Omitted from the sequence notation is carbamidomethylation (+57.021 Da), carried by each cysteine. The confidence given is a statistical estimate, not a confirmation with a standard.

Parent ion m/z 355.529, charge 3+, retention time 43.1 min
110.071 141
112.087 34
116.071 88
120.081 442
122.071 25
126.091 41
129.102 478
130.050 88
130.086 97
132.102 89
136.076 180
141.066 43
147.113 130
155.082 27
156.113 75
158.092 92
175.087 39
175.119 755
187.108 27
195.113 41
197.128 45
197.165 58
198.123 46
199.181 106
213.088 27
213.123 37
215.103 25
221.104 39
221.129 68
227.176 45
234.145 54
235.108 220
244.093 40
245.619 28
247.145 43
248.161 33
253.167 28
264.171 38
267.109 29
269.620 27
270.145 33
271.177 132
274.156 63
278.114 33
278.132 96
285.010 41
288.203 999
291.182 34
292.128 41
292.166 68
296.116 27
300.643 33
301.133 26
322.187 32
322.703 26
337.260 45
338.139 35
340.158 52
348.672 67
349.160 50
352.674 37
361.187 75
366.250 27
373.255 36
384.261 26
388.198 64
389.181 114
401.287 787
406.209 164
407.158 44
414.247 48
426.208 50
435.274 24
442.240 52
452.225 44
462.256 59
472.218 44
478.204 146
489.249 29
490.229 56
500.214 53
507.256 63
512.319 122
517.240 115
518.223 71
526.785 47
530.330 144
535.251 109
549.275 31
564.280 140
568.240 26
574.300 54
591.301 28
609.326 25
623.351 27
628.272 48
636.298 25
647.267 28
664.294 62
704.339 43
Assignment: KYNEELLR 0.99
Cleavages seen: 6 of 7
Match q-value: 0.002
Precursor neutral mass: 1063.565 Da
Labelled peaks: 112.087: R-17 immonium, 136.076: Y immonium, 158.092: y1-17, 175.119: y1, 199.181: internal LL-28, 227.176: internal LL, 244.093: internal NE, 264.171: a2, 271.177: y2-17, 274.156: b2-18, 278.114: internal YN, 288.203: y2, 292.166: b2, 384.261: y3-17, 388.198: b3-18, 389.181: b3-17, 401.287: y3, 406.209: b3, 407.158: internal YNE, 507.256: a4, 512.319: y4-18, 517.240: b4-18, 518.223: b4-17, 530.330: y4, 535.251: b4, 636.298: a5, 647.267: b5-17, 664.294: b5

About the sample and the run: Digestion: trypsin. Acquisition details: instrument Orbitrap Exploris 480, fragmentation HCD.